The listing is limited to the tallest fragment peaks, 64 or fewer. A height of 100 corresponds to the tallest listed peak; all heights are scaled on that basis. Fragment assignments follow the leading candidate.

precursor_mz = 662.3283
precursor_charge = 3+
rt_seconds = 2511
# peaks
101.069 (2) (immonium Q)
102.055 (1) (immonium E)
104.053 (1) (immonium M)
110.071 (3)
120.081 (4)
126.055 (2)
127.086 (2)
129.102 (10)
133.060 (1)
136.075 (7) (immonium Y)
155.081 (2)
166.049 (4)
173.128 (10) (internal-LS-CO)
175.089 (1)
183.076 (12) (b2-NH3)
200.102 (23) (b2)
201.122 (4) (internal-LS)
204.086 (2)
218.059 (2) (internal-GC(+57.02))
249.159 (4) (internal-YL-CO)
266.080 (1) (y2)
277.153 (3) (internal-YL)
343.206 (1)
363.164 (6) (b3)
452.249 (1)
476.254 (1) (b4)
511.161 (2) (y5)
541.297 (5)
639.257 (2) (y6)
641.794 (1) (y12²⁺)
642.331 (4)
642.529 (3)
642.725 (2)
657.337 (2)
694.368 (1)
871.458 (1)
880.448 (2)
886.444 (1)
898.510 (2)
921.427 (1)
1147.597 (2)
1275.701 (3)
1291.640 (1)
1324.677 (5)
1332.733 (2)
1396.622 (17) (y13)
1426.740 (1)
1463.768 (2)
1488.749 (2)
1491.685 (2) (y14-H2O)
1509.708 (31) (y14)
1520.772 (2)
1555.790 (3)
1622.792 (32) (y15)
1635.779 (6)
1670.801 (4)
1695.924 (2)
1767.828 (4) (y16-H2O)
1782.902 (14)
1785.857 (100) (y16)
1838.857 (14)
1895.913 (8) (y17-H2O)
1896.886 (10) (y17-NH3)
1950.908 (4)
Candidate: AQYLINARLSSEKGMGC(+57.02)S
Confidence in the match: high
Mods: carbamidomethylation on C17 | Formula: C82H137N25O28S2 | Calculated monoisotopic mass: 1983.9506 Da | Precursor error: +6.3 ppm | Share of listed intensity explained: 69% | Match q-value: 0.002 | Protein match: Poly(rC)-binding protein 1 (Pcbp1, P60335) | Position in protein: 339-356 | Order not shown by the fragments: A1-Q2, A7-E12, G14-G16, C17-S18

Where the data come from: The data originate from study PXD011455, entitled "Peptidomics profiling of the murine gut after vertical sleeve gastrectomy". Species: Mus musculus. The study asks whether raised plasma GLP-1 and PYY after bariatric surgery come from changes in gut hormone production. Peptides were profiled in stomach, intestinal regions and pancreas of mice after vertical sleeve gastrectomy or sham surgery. No digest: the peptides were measured without adding a protease. Acquisition was done on Q Exactive.